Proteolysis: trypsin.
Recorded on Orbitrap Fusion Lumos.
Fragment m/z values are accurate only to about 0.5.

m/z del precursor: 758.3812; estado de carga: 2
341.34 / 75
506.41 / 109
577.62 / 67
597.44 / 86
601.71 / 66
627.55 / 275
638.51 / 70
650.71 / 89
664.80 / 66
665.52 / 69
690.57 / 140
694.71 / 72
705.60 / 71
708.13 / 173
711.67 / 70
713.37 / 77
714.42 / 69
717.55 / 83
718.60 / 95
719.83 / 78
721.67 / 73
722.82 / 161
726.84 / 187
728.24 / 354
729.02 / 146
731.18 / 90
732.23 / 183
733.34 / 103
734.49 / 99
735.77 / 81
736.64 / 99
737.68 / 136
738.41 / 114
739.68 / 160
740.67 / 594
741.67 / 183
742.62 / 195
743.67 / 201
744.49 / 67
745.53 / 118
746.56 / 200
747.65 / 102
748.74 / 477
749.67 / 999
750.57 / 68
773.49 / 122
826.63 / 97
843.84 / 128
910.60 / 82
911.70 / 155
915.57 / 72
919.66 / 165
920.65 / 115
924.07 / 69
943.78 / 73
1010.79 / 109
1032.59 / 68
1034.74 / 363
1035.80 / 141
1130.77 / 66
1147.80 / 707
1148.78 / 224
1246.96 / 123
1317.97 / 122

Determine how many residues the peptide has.
It has 14 residues.

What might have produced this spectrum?
TPAVLDNDAIETEK [very strong, 99%]

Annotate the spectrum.
mz,ion
341.34,a4
506.41,y4
597.44,b6
650.71,y12-H2O²⁺
690.57,y6
708.13,y13²⁺
711.67,b7
749.67,p-H2O²⁺
826.63,b8
919.66,y8
920.65,y8+i
1010.79,b10
1034.74,y9
1035.80,y9+i
1130.77,y10-NH3
1147.80,y10
1148.78,y10+i
1246.96,y11
1317.97,y12

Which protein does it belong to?
GRAS-family protein (SELMODRAFT_449945, D8RTQ3), residues 281 to 294; the same sequence is also encoded elsewhere (other genes: 1).